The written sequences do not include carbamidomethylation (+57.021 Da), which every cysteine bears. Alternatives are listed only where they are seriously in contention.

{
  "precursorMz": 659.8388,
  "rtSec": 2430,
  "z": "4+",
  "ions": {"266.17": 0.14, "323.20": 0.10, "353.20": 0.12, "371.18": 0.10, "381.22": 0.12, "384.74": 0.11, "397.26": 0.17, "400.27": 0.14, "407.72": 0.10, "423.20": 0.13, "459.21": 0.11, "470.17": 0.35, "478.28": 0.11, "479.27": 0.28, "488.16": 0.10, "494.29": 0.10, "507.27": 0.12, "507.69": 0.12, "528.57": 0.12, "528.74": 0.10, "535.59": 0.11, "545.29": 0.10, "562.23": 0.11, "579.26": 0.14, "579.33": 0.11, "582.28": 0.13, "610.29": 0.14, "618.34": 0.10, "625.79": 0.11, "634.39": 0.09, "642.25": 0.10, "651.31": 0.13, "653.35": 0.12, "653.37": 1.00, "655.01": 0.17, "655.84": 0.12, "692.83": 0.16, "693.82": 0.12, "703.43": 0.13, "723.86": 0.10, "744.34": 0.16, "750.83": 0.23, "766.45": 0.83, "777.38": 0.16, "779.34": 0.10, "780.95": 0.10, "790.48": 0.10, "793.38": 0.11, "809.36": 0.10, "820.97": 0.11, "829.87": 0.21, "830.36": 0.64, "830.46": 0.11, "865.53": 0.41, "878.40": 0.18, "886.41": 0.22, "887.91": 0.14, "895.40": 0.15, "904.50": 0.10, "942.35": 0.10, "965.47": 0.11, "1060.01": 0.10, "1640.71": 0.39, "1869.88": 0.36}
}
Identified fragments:
ion	m/z
y3	397.26
y6	653.37
y7	766.45
y8	865.53
b4	423.20
b6	651.31
b9²⁺	528.74
b10²⁺	579.26
b13²⁺	750.83
b15²⁺	829.87
b16²⁺	886.41
y5-NH3	579.33
b15-H2O	1640.71
Interpretation: GDLHIDMHHTVEDTGIVLGQAIHK [high, 90%]
Modifications: none
Elemental formula: C114H182N34O36S
Theoretical neutral mass: 2635.3177 Da
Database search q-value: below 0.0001
From protein: Imidazoleglycerol-phosphate dehydratase (hisB, B8GW12)
Protein positions: 58-81
Organism: Caulobacter vibrioides

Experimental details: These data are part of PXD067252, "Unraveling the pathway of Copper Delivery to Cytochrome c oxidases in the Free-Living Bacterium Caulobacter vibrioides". Derived from Caulobacter vibrioides NA1000. Sample conditions: strain: NA1000; material: whole cells. The proteins were cleaved with trypsin. Measured on timsTOF Pro.